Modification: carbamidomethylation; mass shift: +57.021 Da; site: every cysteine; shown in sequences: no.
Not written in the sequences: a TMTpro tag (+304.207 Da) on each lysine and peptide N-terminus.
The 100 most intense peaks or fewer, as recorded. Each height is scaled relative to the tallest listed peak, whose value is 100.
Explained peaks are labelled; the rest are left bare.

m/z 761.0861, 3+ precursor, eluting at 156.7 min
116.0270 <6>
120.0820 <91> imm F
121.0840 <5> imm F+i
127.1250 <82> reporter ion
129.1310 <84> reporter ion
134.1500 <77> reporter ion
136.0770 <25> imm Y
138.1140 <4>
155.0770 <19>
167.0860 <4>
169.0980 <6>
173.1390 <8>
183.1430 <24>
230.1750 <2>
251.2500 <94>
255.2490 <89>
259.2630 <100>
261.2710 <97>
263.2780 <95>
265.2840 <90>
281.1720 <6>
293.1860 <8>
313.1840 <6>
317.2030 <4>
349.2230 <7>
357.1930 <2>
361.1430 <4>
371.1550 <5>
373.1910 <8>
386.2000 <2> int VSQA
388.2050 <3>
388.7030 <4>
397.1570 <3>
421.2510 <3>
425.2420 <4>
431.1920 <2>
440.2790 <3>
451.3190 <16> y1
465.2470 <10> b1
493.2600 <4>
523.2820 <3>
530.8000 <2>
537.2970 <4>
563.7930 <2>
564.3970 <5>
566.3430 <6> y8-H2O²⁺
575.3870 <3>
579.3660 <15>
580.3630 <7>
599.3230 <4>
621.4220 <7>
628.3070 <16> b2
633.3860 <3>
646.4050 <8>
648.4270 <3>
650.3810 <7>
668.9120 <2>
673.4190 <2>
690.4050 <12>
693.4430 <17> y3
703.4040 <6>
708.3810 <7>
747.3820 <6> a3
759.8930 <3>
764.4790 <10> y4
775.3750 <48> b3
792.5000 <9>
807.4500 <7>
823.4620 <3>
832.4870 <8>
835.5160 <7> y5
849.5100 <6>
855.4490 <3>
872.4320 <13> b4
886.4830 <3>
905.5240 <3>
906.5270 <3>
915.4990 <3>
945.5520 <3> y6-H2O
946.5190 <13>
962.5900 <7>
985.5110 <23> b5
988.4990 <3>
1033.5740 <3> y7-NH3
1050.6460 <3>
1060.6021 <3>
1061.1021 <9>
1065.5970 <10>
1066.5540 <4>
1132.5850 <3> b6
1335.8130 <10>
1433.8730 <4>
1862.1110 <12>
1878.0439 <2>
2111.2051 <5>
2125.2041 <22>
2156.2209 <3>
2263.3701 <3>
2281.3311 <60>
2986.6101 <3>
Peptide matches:
1. CYFPIFVSQAALEK (0.98)
PTMs: only the fixed ones
Monoisotopic mass: 2280.2474 Da
Mass error: -4.8 ppm
Share of listed intensity explained: 34%
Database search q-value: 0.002
Observed mass: 2280.236 Da

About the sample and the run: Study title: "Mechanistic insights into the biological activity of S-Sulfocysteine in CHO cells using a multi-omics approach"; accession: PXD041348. Organism of origin: Cricetulus griseus. Recorded for this sample: run type: fraction series; strain: CHO-K1 GS; material: cells; extract: tryptic peptides, high pH reversed-phase fraction; fraction: fraction 4. Digested with trypsin. Spectra were acquired on timsTOF Pro.